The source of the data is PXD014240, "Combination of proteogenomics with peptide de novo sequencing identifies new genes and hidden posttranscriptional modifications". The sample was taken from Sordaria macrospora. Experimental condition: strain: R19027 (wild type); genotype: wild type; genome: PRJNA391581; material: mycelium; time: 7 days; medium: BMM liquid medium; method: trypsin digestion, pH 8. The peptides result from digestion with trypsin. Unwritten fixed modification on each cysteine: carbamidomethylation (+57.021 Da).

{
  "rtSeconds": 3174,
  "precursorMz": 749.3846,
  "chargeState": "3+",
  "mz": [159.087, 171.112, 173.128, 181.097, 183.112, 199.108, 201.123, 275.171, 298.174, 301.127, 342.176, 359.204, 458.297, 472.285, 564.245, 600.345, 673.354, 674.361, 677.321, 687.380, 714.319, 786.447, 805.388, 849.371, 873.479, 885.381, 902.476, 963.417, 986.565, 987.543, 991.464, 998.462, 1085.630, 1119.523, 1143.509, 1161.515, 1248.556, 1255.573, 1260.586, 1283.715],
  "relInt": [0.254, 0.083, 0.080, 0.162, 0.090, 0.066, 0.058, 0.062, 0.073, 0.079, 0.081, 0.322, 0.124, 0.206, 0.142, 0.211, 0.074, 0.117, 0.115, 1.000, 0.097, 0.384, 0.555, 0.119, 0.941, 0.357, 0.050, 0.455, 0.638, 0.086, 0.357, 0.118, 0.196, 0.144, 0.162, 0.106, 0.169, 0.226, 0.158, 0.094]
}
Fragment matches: 171.112 -> internal PT-CO, 173.128 -> internal TV-CO, 181.097 -> internal PT-H2O, 183.112 -> b2-NH3, 199.108 -> internal PT, 201.123 -> internal TV, 298.174 -> internal PTV, 342.176 -> y3-NH3, 359.204 -> y3, 472.285 -> y4, 600.345 -> y5, 687.380 -> y6, 786.447 -> y7, 849.371 -> b8, 873.479 -> y8, 963.417 -> b9, 986.565 -> y9, 1085.630 -> y10, 1143.509 -> b11-H2O, 1161.515 -> b11, 1260.586 -> b12
Rank 1: AKSDFDNANPTVLSVSQLPSR (prob. 99%)
Molecular formula: C96H156N28O34 | Mass error: -0.8 ppm | Matched intensity: 63% | Protein: MIP18 family-like domain-containing protein (SMACR_05787, A0A8S8ZIU2) | Measured neutral mass: 2245.132 Da | Order not shown by the fragments: A1-A8, P10-T11, P19-R21